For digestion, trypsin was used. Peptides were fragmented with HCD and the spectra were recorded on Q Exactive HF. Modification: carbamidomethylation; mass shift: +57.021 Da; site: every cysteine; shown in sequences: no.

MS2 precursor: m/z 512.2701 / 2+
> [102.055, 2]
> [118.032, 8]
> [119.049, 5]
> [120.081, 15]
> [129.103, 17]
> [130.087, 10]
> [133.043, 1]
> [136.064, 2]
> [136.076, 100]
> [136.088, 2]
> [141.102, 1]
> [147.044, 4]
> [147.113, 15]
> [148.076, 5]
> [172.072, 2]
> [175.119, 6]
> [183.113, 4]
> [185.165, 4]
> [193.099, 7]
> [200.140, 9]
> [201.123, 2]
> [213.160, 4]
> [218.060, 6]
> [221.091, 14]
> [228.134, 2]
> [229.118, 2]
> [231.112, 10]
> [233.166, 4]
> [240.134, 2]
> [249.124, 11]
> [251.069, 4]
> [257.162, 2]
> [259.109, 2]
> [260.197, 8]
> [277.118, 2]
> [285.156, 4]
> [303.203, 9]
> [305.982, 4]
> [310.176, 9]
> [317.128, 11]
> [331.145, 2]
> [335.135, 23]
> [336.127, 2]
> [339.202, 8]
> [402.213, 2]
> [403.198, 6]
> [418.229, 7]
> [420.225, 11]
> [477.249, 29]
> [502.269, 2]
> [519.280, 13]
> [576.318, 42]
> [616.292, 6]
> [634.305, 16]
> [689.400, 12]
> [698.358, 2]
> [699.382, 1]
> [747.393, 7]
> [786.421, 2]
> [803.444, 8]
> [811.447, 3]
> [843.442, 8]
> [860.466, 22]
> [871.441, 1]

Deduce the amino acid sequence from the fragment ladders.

Taking the precursor at m/z 512.2701 with its charge of 2+, we get a neutral mass of 1022.526 Da.

With water plus a proton (19.018) as the starting point, the y ladder from the C-terminus reads:
y1 147.113: +128.095 = K
y2 260.197: +113.084 = L/I
y3 420.225: +160.028 = C(+57.02)
y4 477.249: +57.024 = G
y5 576.318: +99.069 = V
y6 689.400: +113.082 = L/I
y7 803.444: +114.044 = N
y8 860.466: +57.022 = G
Remainder from the last y ion to MH+: 163.07 = Y

Series: b; read from: N-terminus; start: a proton (1.007):
b2 221.091: +220.084 = a gap that fits G + Y (order open)
b3 335.135: +114.044 = N

The match is the peptide YGNIVGCIK. Its calculated mass is 1022.522 Da. The masses do not tell L from I, so that choice is not read from the ladders.

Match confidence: firm
Ions assigned:
129.103: y1-H2O
130.087: y1-NH3
133.043: imm. C(cam)
136.076: imm. Y
147.113: y1
172.072: internal GN
185.165: internal IV-CO
193.099: a2
200.140: internal NI-CO
213.160: internal IV
218.060: internal GC
221.091: b2
228.134: internal NI
260.197: y2
285.156: internal GNI
317.128: b3-H2O
331.145: internal GCI
335.135: b3
402.213: y3-H2O
403.198: y3-NH3
420.225: y3
477.249: y4
576.318: y5
689.400: y6
786.421: y7-NH3
803.444: y7
843.442: y8-NH3
860.466: y8